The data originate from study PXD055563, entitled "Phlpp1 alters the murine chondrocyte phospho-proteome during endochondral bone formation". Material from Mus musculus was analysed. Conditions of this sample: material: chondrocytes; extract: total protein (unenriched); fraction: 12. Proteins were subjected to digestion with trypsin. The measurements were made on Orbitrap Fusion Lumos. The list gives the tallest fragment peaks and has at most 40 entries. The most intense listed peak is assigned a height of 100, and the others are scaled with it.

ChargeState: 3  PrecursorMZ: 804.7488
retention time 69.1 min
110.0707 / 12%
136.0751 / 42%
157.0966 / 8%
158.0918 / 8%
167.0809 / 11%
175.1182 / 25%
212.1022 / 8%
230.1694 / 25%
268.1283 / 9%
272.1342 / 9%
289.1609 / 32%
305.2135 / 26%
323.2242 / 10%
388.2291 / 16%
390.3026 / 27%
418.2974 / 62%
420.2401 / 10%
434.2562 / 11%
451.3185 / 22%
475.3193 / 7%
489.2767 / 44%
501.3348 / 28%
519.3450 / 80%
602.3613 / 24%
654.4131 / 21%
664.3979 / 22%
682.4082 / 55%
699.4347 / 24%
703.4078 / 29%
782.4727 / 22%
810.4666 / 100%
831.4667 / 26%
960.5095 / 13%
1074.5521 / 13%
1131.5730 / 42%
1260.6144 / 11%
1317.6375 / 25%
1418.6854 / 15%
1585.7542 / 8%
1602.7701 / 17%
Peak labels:
* 175.1182 = y1
* 289.1609 = y3
* 388.2291 = y4
* 489.2767 = y5
* 602.3613 = y6
* 703.4078 = y7
* 831.4667 = y8
* 960.5095 = y9
* 1074.5521 = y10
* 1131.5730 = y11
* 1260.6144 = y12
* 1317.6375 = y13
* 1418.6854 = y14
* 1602.7701 = y16
* 418.2974 = b1
* 519.3450 = b2
* 682.4082 = b3
* 810.4666 = b4
* 158.0918 = y1-NH3
* 272.1342 = y3-NH3
* 1585.7542 = y16-NH3
* 501.3348 = b2-H2O
* 664.3979 = b3-H2O
* 390.3026 = a1
* 654.4131 = a3
* 782.4727 = a4
* 157.0966 = internal-VG
* 136.0751 = Y immonium
* 305.2135 = intact tag
Potential peptides:
1. (tmtpro)-ITYQPSTGEGNEQTITVGGR | 99%
Mods: a TMTpro tag on the N-terminus
Mass error: -0.3 ppm
Bond coverage: 17 of 19
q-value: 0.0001
Protein match: Collagen alpha-1(XII) chain (Col12a1, Q60847)
Measured neutral mass: 2411.225 Da